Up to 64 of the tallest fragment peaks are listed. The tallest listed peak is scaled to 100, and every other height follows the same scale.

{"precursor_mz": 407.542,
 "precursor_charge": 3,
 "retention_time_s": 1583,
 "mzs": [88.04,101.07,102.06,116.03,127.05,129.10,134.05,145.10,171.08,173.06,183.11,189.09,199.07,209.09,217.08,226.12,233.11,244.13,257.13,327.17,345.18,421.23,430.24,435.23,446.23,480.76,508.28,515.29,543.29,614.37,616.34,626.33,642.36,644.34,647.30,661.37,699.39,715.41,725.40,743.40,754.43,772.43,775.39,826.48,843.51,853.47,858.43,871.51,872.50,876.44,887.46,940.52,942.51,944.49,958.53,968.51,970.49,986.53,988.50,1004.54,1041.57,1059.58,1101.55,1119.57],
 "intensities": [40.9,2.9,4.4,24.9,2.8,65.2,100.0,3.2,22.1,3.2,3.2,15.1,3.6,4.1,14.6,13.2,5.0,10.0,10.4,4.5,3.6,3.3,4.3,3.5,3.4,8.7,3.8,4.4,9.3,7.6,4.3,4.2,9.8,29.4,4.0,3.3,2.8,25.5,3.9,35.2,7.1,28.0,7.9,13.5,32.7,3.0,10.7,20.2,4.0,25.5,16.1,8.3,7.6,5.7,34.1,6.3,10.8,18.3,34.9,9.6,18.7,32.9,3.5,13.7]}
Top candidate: TDKTKREEVD
Estimated confidence: very strong, 99%
Modified residues: none; Matched intensity: 42%; Bond coverage: 8 of 9; From protein: Amelogenin, X isoform (AMELX, Q99217); Location: 182-191; Taxon: Homo sapiens; Precursor neutral mass: 1219.604 Da; Stretches of unproven order: R6-E7
Fragment matches:
* 88.04 = immonium D
* 102.06 = immonium E
* 116.03 = y1-H2O
* 134.05 = y1
* 189.09 = a2
* 199.07 = b2-H2O
* 217.08 = b2
* 233.11 = y2
* 327.17 = b3-H2O
* 345.18 = b3
* 421.23 = b7-H2O 2+
* 430.24 = b7 2+
* 446.23 = b4
* 515.29 = internal TKRE
* 543.29 = internal KREE
* 647.30 = y5
* 775.39 = y6
* 858.43 = y7-H2O
* 876.44 = y7
* 970.49 = b8-H2O
* 986.53 = y8-H2O
* 988.50 = b8
* 1004.54 = y8
* 1101.55 = y9-H2O
* 1119.57 = y9

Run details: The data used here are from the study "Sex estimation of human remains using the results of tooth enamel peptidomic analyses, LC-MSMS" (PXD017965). Source species: Homo sapiens. Sample details: material: tooth enamel (archaeological remains). No digest: the peptides were measured without adding a protease. Acquisition instrument: Q Exactive.